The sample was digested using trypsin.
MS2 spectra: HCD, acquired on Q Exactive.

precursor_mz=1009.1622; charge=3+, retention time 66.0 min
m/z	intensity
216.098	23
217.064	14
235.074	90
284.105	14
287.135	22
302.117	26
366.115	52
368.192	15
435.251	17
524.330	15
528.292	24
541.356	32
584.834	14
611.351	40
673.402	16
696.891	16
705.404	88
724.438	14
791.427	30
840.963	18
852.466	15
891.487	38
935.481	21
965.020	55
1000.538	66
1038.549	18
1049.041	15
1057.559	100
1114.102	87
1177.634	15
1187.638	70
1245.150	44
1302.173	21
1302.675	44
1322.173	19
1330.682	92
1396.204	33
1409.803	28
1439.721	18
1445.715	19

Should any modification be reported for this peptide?
Yes, record oxidation on M1.

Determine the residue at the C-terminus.
R, that is, arginine.

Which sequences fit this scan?
M(+15.99)SMGNDFLNAFTVGDQLLWGAAEPLRR
P(correct): 98%
Other candidates: -

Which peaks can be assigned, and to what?
m/z 1057.559: y(19)++
m/z 1330.682: y(24)++
m/z 235.074: b(2)+
m/z 705.404: y(12)++
m/z 1114.102: y(20)++
m/z 1187.638: y(21)++
m/z 1000.538: y(18)++
m/z 965.020: y(17)++
m/z 366.115: b(3)+
m/z 1245.150: y(22)++
m/z 1302.675: y(23)++ 13C
m/z 891.487: y(16)++
m/z 1396.204: y(25)++
m/z 541.356: y(4)+
m/z 791.427: y(14)++
m/z 1409.803: y(12)+
m/z 302.117: b(3)-CH4SO+
m/z 528.292: y(9)++
m/z 1302.173: y(23)++
m/z 1322.173: y(24)-NH3++
m/z 1038.549: y(9)-NH3+
m/z 1439.721: y(26)++
m/z 840.963: y(15)++
m/z 435.251: y(8)++
m/z 696.891: y(12)-NH3++
m/z 852.466: y(8)-NH3+
m/z 524.330: y(4)-NH3+
m/z 1049.041: y(19)-NH3++
m/z 584.834: y(10)++
m/z 217.064: b(2)-H2O+

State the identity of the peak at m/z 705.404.
The peak at m/z 705.404 is the ion y(12)++, which here means the last 12 residues (QLLWGAAEPLRR), charge 2+.

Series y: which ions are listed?
y4, y8, y9, y10, y12, y14, y15, y16, y17, y18, y19, y20, y21, y22, y23, y24, y25 and y26.

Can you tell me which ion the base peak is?
m/z: 1057.559 | Ion: y(19)++ | Description: the last 19 residues (NAFTVGDQLLWGAAEPLRR), charge 2+